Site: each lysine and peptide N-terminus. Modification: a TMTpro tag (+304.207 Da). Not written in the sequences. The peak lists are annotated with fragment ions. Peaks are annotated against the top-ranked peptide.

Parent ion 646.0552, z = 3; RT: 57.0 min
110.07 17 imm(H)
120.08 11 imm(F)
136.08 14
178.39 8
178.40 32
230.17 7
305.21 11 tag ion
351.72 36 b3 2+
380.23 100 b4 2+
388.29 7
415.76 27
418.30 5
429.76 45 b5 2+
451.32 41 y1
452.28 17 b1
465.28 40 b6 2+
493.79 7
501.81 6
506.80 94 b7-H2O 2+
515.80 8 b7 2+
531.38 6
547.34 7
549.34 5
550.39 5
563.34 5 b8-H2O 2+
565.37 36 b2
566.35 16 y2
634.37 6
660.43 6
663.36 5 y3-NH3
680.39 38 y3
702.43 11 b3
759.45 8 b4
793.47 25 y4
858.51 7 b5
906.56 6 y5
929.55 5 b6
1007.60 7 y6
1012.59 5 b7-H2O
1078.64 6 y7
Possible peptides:
- FIHGVATLLNDK, high
Modified residues: only the fixed ones
Elemental formula: C77[13C]14H148N18[15N]4O23
Theoretical neutral mass: 1935.1439 Da
Precursor error: -0.1 ppm
Bonds covered: 11 of 11
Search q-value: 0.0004
Protein match: Vacuolar transporter chaperone complex subunit 4 (VTC4, P47075)
Species: Saccharomyces cerevisiae
Measured neutral mass: 1935.144 Da

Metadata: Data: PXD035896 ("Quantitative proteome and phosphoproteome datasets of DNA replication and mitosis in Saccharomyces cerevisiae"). Taxonomy: Saccharomyces cerevisiae. Recorded for this sample: strain: W303; material: cells; genotype: wild type; medium: YEPD (yeast extract, peptone, glucose); method: TMT isobaric labelling. The proteins had been digested by trypsin. Fragment ions were generated by HCD.